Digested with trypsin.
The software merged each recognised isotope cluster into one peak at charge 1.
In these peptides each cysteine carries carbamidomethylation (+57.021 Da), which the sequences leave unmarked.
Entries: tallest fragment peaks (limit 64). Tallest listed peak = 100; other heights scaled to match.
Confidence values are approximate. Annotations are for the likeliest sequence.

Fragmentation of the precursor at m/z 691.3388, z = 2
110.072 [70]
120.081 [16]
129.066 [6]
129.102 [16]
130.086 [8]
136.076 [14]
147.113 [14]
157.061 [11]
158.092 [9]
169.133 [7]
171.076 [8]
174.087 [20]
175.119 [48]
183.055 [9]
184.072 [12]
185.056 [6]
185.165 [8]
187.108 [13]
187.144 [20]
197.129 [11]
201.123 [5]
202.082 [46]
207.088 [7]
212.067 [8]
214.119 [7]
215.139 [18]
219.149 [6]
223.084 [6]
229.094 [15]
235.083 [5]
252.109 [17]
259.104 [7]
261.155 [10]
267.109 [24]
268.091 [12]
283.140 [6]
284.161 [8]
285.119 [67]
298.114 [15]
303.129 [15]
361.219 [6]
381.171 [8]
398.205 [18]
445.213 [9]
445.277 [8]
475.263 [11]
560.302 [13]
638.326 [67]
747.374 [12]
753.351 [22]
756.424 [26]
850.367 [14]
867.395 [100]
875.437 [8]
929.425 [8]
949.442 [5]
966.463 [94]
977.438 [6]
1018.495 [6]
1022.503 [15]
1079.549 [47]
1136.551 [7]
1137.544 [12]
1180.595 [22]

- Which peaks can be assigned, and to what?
  y1 at 175.119; y3 at 361.219; y4 at 475.263; y5 at 638.326; y6 at 753.351; y7 at 867.395; y8 at 966.463; y9 at 1079.549; y10 at 1180.595; b2 at 202.082; b3 at 303.129; y1-NH3 at 158.092; y7-NH3 at 850.367; y8-NH3 at 949.442; b2-H2O at 184.072; b2-NH3 at 185.056; b3-H2O at 285.119; b4-H2O at 398.205; a2 at 174.087; int. SV at 187.108; int. TL-CO at 187.144; int. TL-H2O at 197.129; int. VN at 214.119; int. TL at 215.139; imm Y at 136.076

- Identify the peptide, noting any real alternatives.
  NSTLVNDYNSVR, very high

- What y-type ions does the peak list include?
  y1, y3, y4, y5, y6, y7, y8, y9 and y10.